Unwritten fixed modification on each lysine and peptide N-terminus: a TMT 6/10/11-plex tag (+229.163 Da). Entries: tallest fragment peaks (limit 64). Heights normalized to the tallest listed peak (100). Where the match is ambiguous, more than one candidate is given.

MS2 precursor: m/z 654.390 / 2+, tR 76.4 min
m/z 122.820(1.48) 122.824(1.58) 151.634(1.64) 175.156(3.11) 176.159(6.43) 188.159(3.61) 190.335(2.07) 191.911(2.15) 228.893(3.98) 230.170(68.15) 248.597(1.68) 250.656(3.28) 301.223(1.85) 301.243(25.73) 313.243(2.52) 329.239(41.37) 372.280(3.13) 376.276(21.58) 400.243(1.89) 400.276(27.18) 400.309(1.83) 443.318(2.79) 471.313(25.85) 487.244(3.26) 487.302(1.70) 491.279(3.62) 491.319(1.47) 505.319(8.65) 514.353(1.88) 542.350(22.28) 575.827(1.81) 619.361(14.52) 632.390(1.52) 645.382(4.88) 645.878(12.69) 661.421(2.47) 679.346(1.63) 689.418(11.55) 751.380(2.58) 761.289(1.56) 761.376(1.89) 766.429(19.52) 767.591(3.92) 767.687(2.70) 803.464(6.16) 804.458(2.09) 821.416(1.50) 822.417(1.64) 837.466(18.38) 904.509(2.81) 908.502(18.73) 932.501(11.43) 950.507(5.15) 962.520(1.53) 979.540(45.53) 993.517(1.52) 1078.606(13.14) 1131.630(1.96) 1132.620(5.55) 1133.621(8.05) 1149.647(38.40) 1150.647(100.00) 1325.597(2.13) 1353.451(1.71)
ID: VAAAFNEK (confidence 99%)
Chemical formula: C54[13C]8H100N12[15N]2O16
Intensity explained: 63%
Observed mass: 1306.765 Da
Labelled peaks:
m/z 122.820(1.48)[?] 122.824(1.58)[?] 151.634(1.64)[?] 175.156(3.11)[?] 176.159(6.43)[?] 188.159(3.61)[?] 190.335(2.07)[?] 191.911(2.15)[?] 228.893(3.98)[?] 230.170(68.15)[intact tag] 248.597(1.68)[?] 250.656(3.28)[?] 301.223(1.85)[?] 301.243(25.73)[a1] 313.243(2.52)[?] 329.239(41.37)[b1] 372.280(3.13)[a2] 376.276(21.58)[y1] 400.243(1.89)[?] 400.276(27.18)[b2] 400.309(1.83)[?] 443.318(2.79)[a3] 471.313(25.85)[b3] 487.244(3.26)[?] 487.302(1.70)[y2-H2O] 491.279(3.62)[?] 491.319(1.47)[?] 505.319(8.65)[y2] 514.353(1.88)[a4] 542.350(22.28)[b4] 575.827(1.81)[?] 619.361(14.52)[y3] 632.390(1.52)[?] 645.382(4.88)[prec-H2O^2] 645.878(12.69)[prec-NH3^2] 661.421(2.47)[a5] 679.346(1.63)[?] 689.418(11.55)[b5] 751.380(2.58)[?] 761.289(1.56)[?] 761.376(1.89)[?] 766.429(19.52)[y4] 767.591(3.92)[?] 767.687(2.70)[?] 803.464(6.16)[b6] 804.458(2.09)[?] 821.416(1.50)[?] 822.417(1.64)[?] 837.466(18.38)[y5] 904.509(2.81)[a7] 908.502(18.73)[y6] 932.501(11.43)[b7] 950.507(5.15)[?] 962.520(1.53)[y7-NH3] 979.540(45.53)[y7] 993.517(1.52)[?] 1078.606(13.14)[?] 1131.630(1.96)[?] 1132.620(5.55)[?] 1133.621(8.05)[?] 1149.647(38.40)[?] 1150.647(100.00)[?] 1325.597(2.13)[?] 1353.451(1.71)[?]

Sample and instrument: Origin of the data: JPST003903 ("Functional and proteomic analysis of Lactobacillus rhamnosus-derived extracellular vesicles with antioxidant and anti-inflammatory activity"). Source species: Lacticaseibacillus rhamnosus. Protease for the digest: trypsin. Tandem mass spectra were obtained by HCD.